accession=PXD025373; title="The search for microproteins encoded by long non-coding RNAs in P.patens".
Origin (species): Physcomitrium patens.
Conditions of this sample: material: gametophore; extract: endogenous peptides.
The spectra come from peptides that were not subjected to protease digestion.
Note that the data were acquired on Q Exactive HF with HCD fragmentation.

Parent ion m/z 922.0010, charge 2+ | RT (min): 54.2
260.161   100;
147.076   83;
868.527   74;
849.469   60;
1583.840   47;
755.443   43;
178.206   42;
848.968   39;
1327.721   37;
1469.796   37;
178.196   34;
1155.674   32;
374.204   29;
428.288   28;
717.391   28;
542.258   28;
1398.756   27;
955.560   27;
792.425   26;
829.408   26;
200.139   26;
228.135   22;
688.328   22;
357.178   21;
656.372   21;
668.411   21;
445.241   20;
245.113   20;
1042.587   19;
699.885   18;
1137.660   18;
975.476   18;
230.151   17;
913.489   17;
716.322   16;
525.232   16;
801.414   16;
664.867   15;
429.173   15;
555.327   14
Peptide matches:
#1 VTKVGGNVISSLGDAANLQ [99%]
Modified residues: none; Formula: C78H135N23O28; Intensity explained: 78%; Protein match: Inhibitor I9 domain-containing protein (LOC112275146, A0A2K1IN07); Protein's organism: Physcomitrium patens; Neutral mass: 1841.987 Da
Explained peaks: [(147.076, "y1"), (200.139, "NL-CO internal"), (228.135, "NL internal"), (230.151, "TK internal"), (260.161, "y2"), (357.178, "y3-NH3"), (374.204, "y3"), (428.288, "b4"), (445.241, "y4"), (656.372, "b7"), (688.328, "y7"), (699.885, "b15(2+)"), (755.443, "b8"), (792.425, "b17(2+)"), (801.414, "y8"), (848.968, "b18(2+)"), (849.469, "b18(2+)+i"), (868.527, "b9"), (913.489, "parent-NH3(2+)"), (955.560, "b10"), (975.476, "y10"), (1042.587, "b11"), (1137.660, "b12-H2O"), (1155.674, "b12"), (1327.721, "b14"), (1398.756, "b15"), (1469.796, "b16"), (1583.840, "b17")]